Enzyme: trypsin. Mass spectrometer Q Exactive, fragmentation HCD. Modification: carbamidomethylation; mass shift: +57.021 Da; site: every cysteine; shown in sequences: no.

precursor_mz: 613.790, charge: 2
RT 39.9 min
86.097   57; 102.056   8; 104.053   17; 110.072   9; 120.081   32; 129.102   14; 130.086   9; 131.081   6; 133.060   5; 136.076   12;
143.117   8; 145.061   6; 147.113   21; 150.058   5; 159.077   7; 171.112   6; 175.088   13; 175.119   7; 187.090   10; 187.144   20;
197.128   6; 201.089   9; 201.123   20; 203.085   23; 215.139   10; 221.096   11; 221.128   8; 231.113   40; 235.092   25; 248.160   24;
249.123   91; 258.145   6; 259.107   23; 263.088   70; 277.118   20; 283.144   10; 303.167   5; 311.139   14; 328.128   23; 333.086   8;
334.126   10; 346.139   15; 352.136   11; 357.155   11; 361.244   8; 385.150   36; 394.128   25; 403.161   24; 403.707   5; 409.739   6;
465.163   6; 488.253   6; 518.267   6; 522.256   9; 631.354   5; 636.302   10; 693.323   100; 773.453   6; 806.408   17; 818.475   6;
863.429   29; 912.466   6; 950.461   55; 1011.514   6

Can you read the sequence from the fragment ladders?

The precursor ion (m/z 613.790, charge 2+) has a neutral mass of 1225.565 Da.

y ions: C-terminus first, starting mass water plus a proton (19.018):
y1 147.113: +128.095 = K
y2 248.160: +101.047 = T
y3 361.244: +113.084 = L/I
y5 636.302: +275.058 = a gap, perhaps C(+57.02) + D
y6 693.323: +57.021 = G
y7 806.408: +113.085 = L/I
y8 863.429: +57.021 = G
y9 950.461: +87.032 = S
From the final y ion to the whole peptide (MH+): 276.11 = a gap, perhaps E + F

So far the sequence reads [276.11]SGLG[275.058]LTK, with masses in place of the unread parts. Mass does not tell L from I, so L stands for either.

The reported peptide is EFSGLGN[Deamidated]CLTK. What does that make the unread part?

276.11 Da is EF, whose residues add up to 276.111.
275.058 Da is N[Deamidated]C[Carbamidomethyl], whose residues add up to 275.058.
Total: 1225.565 Da calculated, 1225.565 Da from the precursor.

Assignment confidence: almost certain, 98%
Fragment assignments: 693.323 y6 | 249.123 a2 | 86.097 immonium L/I | 950.461 y9 | 120.081 immonium F | 863.429 y8 | 248.160 y2 | 403.161 b4-H2O | 259.107 b2-H2O | 147.113 y1 | 277.118 b2 | 187.144 int LT-CO | 806.408 y7 | 346.139 b3-H2O | 129.102 y1-H2O | 215.139 int LT | 636.302 y5 | 130.086 y1-NH3 | 102.056 a1 | 361.244 y3 | 143.117 int GL-CO | 333.086 int GN[Deamidated]C | 145.061 int SG | 258.145 int SGL | 197.128 int LT-H2O | 171.112 int GL | 403.707 y7++